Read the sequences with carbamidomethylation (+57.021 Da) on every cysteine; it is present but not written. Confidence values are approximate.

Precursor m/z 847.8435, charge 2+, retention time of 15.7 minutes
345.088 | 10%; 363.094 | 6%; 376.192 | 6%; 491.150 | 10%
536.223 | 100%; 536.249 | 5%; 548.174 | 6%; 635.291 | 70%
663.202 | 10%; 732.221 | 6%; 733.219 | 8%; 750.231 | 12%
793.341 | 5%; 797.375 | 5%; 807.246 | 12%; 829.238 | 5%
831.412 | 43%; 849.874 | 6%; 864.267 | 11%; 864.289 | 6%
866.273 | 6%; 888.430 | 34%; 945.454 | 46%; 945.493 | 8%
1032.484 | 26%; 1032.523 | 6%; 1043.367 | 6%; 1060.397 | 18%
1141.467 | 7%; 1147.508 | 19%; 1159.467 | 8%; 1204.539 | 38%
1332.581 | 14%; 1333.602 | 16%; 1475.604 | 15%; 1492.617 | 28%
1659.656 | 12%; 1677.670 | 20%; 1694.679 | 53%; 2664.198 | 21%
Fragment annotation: 376.19 (y3 +SNR), 536.22 (y4 +C), 635.29 (y5 +V), 831.41 (y7 +PV), 888.43 (y8 +G), 945.45 (y9 +G), 1032.48 (y10 +S), 1147.51 (y11 +D), 1204.54 (y12 +G), 1332.58 (y13 +Q), 1492.62 (y14 +C), 363.09 (b3 +DSC), 491.15 (b4 +Q), 548.17 (b5 +G), 663.20 (b6 +D), 750.23 (b7 +S), 807.25 (b8 +G), 1060.40 (b11 +GPV), 1159.47 (b12 +V), 1475.60 (y14-NH3), 345.09 (b3-H2O), 732.22 (b7-H2O), 1043.37 (b11-NH3), 1141.47 (b12-H2O), 1694.68 (p)
Leading candidate: DSCQGDSGGPVVCSNR
Match probability: 99%
PTMs: only the fixed ones | Chemical formula: C63H103N23O28S2 | Calculated monoisotopic mass: 1693.6784 Da | Precursor error: -3.5 ppm | Backbone bonds with an ion: 11 of 15 | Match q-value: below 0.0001 | Protein match: trypsin (LOC113116705, A0A6P6R6U8) | Position in protein: 194-209

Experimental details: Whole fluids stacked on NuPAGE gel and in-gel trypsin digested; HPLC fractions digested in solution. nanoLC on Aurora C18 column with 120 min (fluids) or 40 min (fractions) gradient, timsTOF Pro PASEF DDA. The digesting enzyme was trypsin. Analysis was carried out on timsTOF Pro.